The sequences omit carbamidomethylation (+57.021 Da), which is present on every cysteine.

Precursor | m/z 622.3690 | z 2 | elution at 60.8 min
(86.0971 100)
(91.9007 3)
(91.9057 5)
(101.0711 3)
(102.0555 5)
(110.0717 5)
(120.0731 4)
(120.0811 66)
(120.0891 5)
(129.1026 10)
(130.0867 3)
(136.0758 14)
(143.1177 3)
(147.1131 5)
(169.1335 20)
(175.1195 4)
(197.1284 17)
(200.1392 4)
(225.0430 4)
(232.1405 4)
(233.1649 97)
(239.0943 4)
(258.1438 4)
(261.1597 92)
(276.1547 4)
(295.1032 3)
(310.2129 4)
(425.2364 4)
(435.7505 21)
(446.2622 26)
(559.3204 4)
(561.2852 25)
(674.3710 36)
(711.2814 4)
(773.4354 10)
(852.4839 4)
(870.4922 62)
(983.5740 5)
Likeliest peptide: FLIPVLN[+0.9840]GLEK (very high, 99%)
PTMs: deamidation on N7; Matched intensity: 90%; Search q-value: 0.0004; Protein: Symplekin (SYMPK, Q92797); Organism: Homo sapiens; Precursor neutral mass: 1242.723 Da; Residues the ladder does not order: F1-L2, G8-L9
Ion assignments:
- 147.1131: y1
- 276.1547: y2
- 446.2622: y4
- 561.2852: y5
- 674.3710: y6
- 773.4354: y7
- 870.4922: y8
- 435.7505: y8^2
- 983.5740: y9
- 261.1597: b2
- 129.1026: y1-H2O
- 130.0867: y1-NH3
- 258.1438: y2-H2O
- 852.4839: y8-H2O
- 233.1649: a2
- 169.1335: internal PV-CO
- 197.1284: internal PV
- 310.2129: internal IPV
- 425.2364: internal PVLN[+0.9840]
- 86.0971: imm(L/I)
- 102.0555: imm(E)
- 120.0811: imm(F)

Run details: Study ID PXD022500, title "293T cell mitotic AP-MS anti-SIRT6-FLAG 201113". The sample is from Homo sapiens. Experimental condition: strain: HEK293T; material: cells; treatment: paclitaxel (mitotic arrest); time: mitosis; medium: DMEM with 10% fetal bovine serum; extract: anti-FLAG immunoprecipitation, in-gel digest. Cleavage enzyme: trypsin. Mass spectrometer Q Exactive HF, fragmentation HCD.